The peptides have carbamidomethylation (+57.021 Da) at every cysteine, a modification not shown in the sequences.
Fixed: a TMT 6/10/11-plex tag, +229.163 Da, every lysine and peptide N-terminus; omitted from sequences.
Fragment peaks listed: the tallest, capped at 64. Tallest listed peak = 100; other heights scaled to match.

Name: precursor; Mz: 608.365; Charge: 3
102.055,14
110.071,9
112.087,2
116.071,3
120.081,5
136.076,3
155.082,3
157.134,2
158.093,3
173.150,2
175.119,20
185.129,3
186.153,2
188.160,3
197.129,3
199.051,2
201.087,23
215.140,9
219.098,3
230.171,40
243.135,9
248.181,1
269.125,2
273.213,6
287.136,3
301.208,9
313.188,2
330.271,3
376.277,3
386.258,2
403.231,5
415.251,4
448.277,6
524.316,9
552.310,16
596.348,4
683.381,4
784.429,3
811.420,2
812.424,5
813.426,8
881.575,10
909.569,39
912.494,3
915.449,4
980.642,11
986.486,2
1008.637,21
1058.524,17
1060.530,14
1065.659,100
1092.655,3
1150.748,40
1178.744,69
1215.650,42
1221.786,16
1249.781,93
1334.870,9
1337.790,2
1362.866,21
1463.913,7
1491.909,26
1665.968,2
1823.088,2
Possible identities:
1. AGGHKVGLALELEA	very high
Mods: only the fixed ones | Calculated monoisotopic mass: 1822.0718 Da | Share of listed intensity explained: 76% | Backbone bonds with an ion: 11 of 13 | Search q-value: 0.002 | Protein: Non-selective voltage-gated ion channel VDAC2 (VDAC2, P45880) | Residues: 281-294 | Protein's organism: Homo sapiens | Peptide ends: one end was not made by the enzyme
Explained peaks: {"219.098": "y2", "301.208": "b1", "415.251": "b3", "552.310": "b4", "909.569": "b5", "1008.637": "b6", "1065.659": "b7", "1178.744": "b8", "1249.781": "b9", "1362.866": "b10", "1491.909": "b11", "201.087": "y2-H2O", "273.213": "a1", "524.316": "a4", "881.575": "a5", "980.642": "a6", "1150.748": "a8", "1221.786": "a9", "1334.870": "a10", "1463.913": "a11", "1823.088": "p", "157.134": "LA-CO internal", "185.129": "LA internal", "215.140": "LE-CO internal", "243.135": "LE internal", "102.055": "imm E", "110.071": "imm H", "230.171": "whole tag"}

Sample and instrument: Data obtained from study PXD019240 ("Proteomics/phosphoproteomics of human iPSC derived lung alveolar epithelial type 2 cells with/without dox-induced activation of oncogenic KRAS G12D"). The sample derives from Homo sapiens. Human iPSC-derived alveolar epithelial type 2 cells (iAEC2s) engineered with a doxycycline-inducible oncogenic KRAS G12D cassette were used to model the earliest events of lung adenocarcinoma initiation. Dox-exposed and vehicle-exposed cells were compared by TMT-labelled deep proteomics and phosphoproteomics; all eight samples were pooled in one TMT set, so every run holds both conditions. The sample: strain: iPSC line with NKX2-1 GFP and SFTPC tdTomato reporters; material: iPSC-derived alveolar epithelial type 2 cells; genotype: doxycycline-inducible KRAS G12D in AAVS1; extract: whole proteome; tmt mix: doxycycline vs vehicle. Protease for the digest: trypsin. Measured on Q Exactive HF-X. Fragment m/z values are singly charged equivalents where a charge could be assigned, and as recorded otherwise.